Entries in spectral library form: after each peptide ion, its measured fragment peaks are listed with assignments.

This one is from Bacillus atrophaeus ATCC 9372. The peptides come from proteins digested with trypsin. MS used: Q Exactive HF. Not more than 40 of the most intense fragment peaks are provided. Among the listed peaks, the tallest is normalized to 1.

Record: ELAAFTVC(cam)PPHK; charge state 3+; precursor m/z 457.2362
m/z 102.055 intensidad 0.10 "a1",
m/z 110.071 intensidad 0.12 "Imm-H",
m/z 115.086 intensidad 0.06,
m/z 120.081 intensidad 1.00 "Imm-F",
m/z 129.102 intensidad 0.23 "y1-H2O",
m/z 130.086 intensidad 0.06 "y1-NH3",
m/z 136.076 intensidad 0.20,
m/z 147.112 intensidad 0.14 "y1",
m/z 159.076 intensidad 0.06,
m/z 173.128 intensidad 0.15 "TV-CO internal",
m/z 175.118 intensidad 0.20,
m/z 185.055 intensidad 0.09,
m/z 185.164 intensidad 0.07,
m/z 191.118 intensidad 0.11 "y3(2+)",
m/z 197.128 intensidad 0.24,
m/z 199.180 intensidad 0.11,
m/z 201.123 intensidad 0.19 "TV internal",
m/z 202.082 intensidad 0.16,
m/z 207.113 intensidad 0.06,
m/z 215.139 intensidad 0.25 "a2",
m/z 217.079 intensidad 0.06,
m/z 221.128 intensidad 0.07 "FT-CO internal",
m/z 229.119 intensidad 0.09,
m/z 244.164 intensidad 0.12,
m/z 249.121 intensidad 0.07 "FT internal",
m/z 272.123 intensidad 0.07,
m/z 296.160 intensidad 0.11 "b3-H2O",
m/z 350.181 intensidad 0.06,
m/z 381.227 intensidad 0.07 "y3",
m/z 401.146 intensidad 0.06,
m/z 402.226 intensidad 0.07,
m/z 413.226 intensidad 0.17,
m/z 478.275 intensidad 0.42 "y4",
m/z 576.289 intensidad 0.32,
m/z 638.305 intensidad 0.24 "y5",
m/z 689.374 intensidad 0.21,
m/z 701.425 intensidad 0.11,
m/z 737.372 intensidad 0.14 "y6",
m/z 802.447 intensidad 0.07,
m/z 838.412 intensidad 0.19 "y7"
Chance of being right: 99%

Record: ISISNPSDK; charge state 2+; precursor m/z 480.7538
m/z 69.070 intensidad 0.03,
m/z 70.066 intensidad 0.06 "Imm-P",
m/z 72.081 intensidad 0.04,
m/z 84.081 intensidad 0.07 "Imm-K-NH3",
m/z 86.097 intensidad 1.00 "Imm-L/I",
m/z 87.056 intensidad 0.02 "Imm-N",
m/z 88.040 intensidad 0.02 "Imm-D",
m/z 101.071 intensidad 0.02,
m/z 110.072 intensidad 0.02,
m/z 112.087 intensidad 0.02,
m/z 129.102 intensidad 0.08 "y1-H2O",
m/z 130.050 intensidad 0.04,
m/z 136.075 intensidad 0.04,
m/z 147.076 intensidad 0.07,
m/z 147.112 intensidad 0.04 "y1",
m/z 173.128 intensidad 0.18 "a2",
m/z 175.119 intensidad 0.03,
m/z 183.112 intensidad 0.03 "b2-H2O",
m/z 201.123 intensidad 0.16 "b2",
m/z 202.082 intensidad 0.02 "SN internal",
m/z 218.114 intensidad 0.02,
m/z 240.132 intensidad 0.01,
m/z 262.137 intensidad 0.02 "y2",
m/z 274.185 intensidad 0.01,
m/z 296.198 intensidad 0.02 "b3-H2O",
m/z 300.117 intensidad 0.03 "PSD internal",
m/z 329.155 intensidad 0.02,
m/z 349.173 intensidad 0.01 "y3",
m/z 386.203 intensidad 0.02,
m/z 428.213 intensidad 0.02 "y4-H2O",
m/z 441.702 intensidad 0.02,
m/z 446.224 intensidad 0.17 "y4",
m/z 449.708 intensidad 0.07,
m/z 450.700 intensidad 0.02,
m/z 470.717 intensidad 0.02,
m/z 560.267 intensidad 0.05 "y5",
m/z 647.298 intensidad 0.16 "y6",
m/z 760.380 intensidad 0.14 "y7",
m/z 829.402 intensidad 0.02 "y8-H2O",
m/z 847.414 intensidad 0.16 "y8"
Chance of being right: 99%